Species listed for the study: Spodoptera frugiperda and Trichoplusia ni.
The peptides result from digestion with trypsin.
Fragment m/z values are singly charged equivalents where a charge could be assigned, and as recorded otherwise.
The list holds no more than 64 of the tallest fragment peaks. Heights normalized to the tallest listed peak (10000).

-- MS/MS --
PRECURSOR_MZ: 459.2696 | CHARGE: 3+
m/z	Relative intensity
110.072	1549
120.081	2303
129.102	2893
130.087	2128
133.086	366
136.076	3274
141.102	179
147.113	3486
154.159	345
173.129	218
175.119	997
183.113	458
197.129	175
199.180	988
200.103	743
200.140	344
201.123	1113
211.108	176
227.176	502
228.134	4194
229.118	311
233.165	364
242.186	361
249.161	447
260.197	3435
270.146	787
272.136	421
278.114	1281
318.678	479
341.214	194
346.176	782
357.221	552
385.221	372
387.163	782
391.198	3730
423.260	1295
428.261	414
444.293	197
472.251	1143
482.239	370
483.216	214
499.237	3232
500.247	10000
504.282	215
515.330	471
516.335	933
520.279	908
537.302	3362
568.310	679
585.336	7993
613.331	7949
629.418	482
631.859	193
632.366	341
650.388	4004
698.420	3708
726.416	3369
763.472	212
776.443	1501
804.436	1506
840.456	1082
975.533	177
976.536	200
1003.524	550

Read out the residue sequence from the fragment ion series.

The precursor is at m/z 459.2696, its charge is 3+, and its neutral mass is 1374.787 Da.

Here is the y series, read from the C-terminus and starting from water plus a proton (19.018):
y1 147.113: +128.095 = K
y2 260.197: +113.084 = L/I
y3 423.260: +163.063 = Y
y4 537.302: +114.042 = N
y5 650.388: +113.086 = L/I
y6 763.472: +113.084 = L/I
From the last y ion to the whole peptide (MH+): 612.32 = a gap, not read here

From a start of one proton (1.007), the b ions read from the N-terminal end:
b2 229.118: +228.111 = a gap, perhaps D + L/I, or E + V, or M + P
b3 385.221: +156.103 = R
b4 500.247: +115.026 = D
b5 613.331: +113.084 = L/I
b6 726.416: +113.085 = L/I

The steps fix [gap 228.111]RDLLLNYLK, where a mass stands for residues that they leave open. L is written for L/I.

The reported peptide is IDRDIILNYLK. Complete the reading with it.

228.111 = ID (calculated 228.111)
Its calculated mass is 1374.787 Da, and the precursor gives 1374.787.

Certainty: near certain
Fragment ions: y1 (147.113), y2 (260.197), y3 (423.260), y4 (537.302), y5 (650.388), y6 (763.472), y10^2 (631.859), b2 (229.118), b3 (385.221), b4 (500.247), b5 (613.331), b6 (726.416), y1-H2O (129.102), y1-NH3 (130.087), y2-H2O (242.186), y4-NH3 (520.279), b2-H2O (211.108), b4-H2O (482.239), b4-NH3 (483.216), a2 (201.123), a3 (357.221), a4 (472.251), a5 (585.336), a6 (698.420), int. II-CO (199.180), int. LN-CO (200.140), int. II (227.176), int. LN (228.134), int. DR (272.136), int. NY (278.114), int. DRD (387.163), int. LNY (391.198), int. ILNY (504.282), immonium Y (136.076)